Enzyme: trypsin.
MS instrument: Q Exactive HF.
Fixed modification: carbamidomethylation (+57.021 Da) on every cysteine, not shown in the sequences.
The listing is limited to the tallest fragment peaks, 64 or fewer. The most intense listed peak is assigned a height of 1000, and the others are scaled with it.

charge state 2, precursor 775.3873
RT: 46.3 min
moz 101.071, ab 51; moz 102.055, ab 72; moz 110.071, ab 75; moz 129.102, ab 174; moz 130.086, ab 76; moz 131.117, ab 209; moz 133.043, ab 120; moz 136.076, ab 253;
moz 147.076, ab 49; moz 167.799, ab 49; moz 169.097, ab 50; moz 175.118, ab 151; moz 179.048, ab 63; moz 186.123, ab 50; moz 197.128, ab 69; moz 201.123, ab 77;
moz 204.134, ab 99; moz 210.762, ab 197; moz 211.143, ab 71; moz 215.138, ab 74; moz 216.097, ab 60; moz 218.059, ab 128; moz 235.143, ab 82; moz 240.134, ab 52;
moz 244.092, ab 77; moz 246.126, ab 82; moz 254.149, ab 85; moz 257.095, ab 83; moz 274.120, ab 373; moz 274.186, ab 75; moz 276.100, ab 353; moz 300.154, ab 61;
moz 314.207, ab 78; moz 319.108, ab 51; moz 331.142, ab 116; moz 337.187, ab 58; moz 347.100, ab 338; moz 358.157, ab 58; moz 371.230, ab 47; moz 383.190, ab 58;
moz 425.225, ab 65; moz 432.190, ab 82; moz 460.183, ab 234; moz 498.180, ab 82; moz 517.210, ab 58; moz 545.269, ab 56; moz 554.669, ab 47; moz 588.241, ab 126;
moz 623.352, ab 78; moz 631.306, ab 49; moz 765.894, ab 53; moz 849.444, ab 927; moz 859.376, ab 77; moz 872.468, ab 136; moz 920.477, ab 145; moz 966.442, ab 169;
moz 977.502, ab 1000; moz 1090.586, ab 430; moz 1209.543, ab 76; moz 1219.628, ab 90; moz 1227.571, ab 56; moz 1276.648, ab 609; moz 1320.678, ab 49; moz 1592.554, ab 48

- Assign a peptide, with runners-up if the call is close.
  ICGELGAPESYVVR, high, 99%

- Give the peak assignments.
  102.055 = immonium E; 133.043 = immonium C(cam); 136.076 = immonium Y; 169.097 = internal AP; 175.118 = y1; 218.059 = internal CG; 246.126 = a2; 274.120 = b2; 274.186 = y2; 300.154 = internal GEL; 331.142 = b3; 347.100 = internal CGE; 425.225 = y7++; 432.190 = a4; 460.183 = b4; 623.352 = y5; 849.444 = y7; 920.477 = y8; 977.502 = y9; 1090.586 = y10; 1219.628 = y11; 1276.648 = y12

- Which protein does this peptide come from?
  phosphoglucomutase (alpha-D-glucose-1,6-bisphosphate-dependent) (LOC116307973, A0A6P8J8R7, Actinia tenebrosa), residues 237 to 250.